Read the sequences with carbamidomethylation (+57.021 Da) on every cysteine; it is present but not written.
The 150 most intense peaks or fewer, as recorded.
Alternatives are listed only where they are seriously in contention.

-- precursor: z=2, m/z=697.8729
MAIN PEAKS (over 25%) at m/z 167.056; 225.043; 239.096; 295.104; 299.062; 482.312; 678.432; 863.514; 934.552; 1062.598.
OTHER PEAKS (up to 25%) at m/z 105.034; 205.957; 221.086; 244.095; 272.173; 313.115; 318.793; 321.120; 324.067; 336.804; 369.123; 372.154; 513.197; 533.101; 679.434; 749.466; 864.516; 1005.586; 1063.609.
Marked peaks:
272.173  y2
482.312  y4
678.432  y6
749.466  y7
863.514  y8
934.552  y9
1005.586  y10
244.095  b3-H2O
372.154  b5-H2O
679.434  y6+i
864.516  y8+i
Peptide candidates: {"SSSAGAANAPVPLPR": "99%"}
Share of listed intensity explained: 38%; Bond coverage: 7 of 14; Protein match: Uncharacterized protein (Tc00.1047053509857.60, Q4D2J3); Taxon: Trypanosoma cruzi; Observed mass: 1393.731 Da; Stretches of unproven order: S1-G5, P10-V11, P12-L13, P14-R15

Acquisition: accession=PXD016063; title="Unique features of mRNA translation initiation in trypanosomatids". The study's record names Leishmania tarentolae and Trypanosoma cruzi strain CL Brener. The study determines the cryo-EM structure of the 43S pre-initiation complex from Trypanosoma cruzi and compares features with mammals. Mass spectrometry identified the protein composition of purified initiation complexes, including a kinetoplastid-specific DDX60-like helicase. Proteins precipitated with ammonium acetate in methanol, trypsin digested, analysed by nanoLC-MS/MS on a Q Exactive Plus with EASY-nLC 1000. Protein digestion was performed with trypsin.